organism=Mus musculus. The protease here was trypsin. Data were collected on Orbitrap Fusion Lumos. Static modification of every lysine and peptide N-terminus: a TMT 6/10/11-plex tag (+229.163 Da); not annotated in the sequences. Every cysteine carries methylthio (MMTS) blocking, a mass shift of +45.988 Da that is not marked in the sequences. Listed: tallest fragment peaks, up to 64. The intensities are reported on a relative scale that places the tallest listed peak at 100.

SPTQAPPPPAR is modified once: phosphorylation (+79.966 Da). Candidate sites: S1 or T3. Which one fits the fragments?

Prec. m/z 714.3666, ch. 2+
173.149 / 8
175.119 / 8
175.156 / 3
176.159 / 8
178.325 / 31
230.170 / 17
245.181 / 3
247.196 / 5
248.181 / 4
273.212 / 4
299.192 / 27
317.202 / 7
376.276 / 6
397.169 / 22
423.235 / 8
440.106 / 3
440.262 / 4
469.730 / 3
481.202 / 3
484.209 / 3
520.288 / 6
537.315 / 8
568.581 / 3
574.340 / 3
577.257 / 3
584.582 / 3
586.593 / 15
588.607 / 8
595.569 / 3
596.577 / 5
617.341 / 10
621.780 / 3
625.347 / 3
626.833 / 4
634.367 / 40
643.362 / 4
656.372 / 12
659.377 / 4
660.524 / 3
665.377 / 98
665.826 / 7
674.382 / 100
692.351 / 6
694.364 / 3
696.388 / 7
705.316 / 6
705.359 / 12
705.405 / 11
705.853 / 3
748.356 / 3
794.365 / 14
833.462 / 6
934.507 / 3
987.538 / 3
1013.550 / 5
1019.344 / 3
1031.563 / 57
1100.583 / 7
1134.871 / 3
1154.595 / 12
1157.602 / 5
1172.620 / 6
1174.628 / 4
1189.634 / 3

S1 accounts for b1 at 397.169, y9 at 934.507 and y10 at 1031.563, which T3 cannot do. Answer: S1 (S[Phospho]PTQAPPPPAR).

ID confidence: 99%
Marked peaks: 175.12: y1 | 230.17: whole tag | 397.17: b1 | 423.24: y4-17 | 440.26: y4 | 520.29: y5-17 | 537.32: y5 | 577.26: b3-18 | 617.34: y6-17 | 625.35: b4-98 | 634.37: y6 | 665.38: precursor-98(2+) | 696.39: b5-98 | 705.32: b4-18 | 705.36: precursor-18(2+) | 705.41: y7 | 705.85: precursor-17(2+) | 794.37: b5 | 833.46: y8 | 934.51: y9 | 987.54: b8-98 | 1013.55: y10-18 | 1031.56: y10